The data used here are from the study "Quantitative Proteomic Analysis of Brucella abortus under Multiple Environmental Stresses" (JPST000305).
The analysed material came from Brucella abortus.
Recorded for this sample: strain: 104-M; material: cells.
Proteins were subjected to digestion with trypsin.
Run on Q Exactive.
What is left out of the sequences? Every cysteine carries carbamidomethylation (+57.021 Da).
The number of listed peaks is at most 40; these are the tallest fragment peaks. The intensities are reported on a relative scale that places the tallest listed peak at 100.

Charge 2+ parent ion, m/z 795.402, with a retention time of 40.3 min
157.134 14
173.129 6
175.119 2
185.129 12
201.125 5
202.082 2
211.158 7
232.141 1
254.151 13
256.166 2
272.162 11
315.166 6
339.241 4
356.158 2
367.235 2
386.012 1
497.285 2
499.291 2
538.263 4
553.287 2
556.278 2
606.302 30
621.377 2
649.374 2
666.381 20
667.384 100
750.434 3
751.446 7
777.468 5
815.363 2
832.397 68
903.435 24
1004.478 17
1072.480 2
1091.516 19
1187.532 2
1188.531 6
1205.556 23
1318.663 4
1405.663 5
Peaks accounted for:
y1	175.119
y2	232.141
y5	606.302
y7	832.397
y8	903.435
y9	1004.478
y10	1091.516
y11	1205.556
y13	1405.663
b2	185.129
b3	272.162
b5	499.291
y7-NH3	815.363
y11-NH3	1188.531
b3-H2O	254.151
b4-H2O	367.235
a2	157.134
int. IS-CO	173.129
int. IS	201.125
int. NS	202.082
int. SLN	315.166
Suggested sequence: AISLNSTAPEPYNGR
Confidence: 0.99
Mods: none; Formula: C68H108N20O24; Calculated monoisotopic mass: 1588.7845 Da; Cleavages seen: 10 of 14; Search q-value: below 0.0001; Protein's organism: Brucella abortus; Measured neutral mass: 1588.789 Da; Order taken from the database: A1-I2, P9-E10, P11-N13